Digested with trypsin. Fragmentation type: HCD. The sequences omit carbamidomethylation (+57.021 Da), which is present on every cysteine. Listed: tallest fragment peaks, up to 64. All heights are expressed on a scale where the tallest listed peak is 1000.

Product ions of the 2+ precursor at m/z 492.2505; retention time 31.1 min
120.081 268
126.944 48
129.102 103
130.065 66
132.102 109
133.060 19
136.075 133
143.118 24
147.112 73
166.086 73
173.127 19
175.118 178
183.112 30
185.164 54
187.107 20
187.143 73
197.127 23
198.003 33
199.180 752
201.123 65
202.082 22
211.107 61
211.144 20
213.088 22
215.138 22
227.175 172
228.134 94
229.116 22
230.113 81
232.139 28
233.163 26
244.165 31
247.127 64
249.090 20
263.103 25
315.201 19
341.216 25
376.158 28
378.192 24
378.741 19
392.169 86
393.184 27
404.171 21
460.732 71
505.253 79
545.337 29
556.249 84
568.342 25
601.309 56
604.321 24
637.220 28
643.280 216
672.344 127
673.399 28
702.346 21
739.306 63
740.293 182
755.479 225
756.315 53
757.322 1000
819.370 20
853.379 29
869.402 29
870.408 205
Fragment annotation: 175.12 [y1] | 393.18 [y2] | 556.25 [y3] | 643.28 [y4] | 757.32 [y5] | 870.41 [y6] | 227.18 [b2] | 341.22 [b3] | 376.16 [y2-NH3] | 739.31 [y5-H2O] | 740.29 [y5-NH3] | 853.38 [y6-NH3] | 199.18 [a2] | 202.08 [int(NS)] | 228.13 [int(LN)] | 136.08 [Imm-Y]
Interpretation: LLNSYW[Dioxidation]R - 0.90
Elemental formula: C45H66N12O13
Calculated monoisotopic mass: 982.4872 Da
Explained intensity: 56%
Cleavages seen: 6 of 6
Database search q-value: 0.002
Precursor neutral mass: 982.486 Da
Stretches of unproven order: none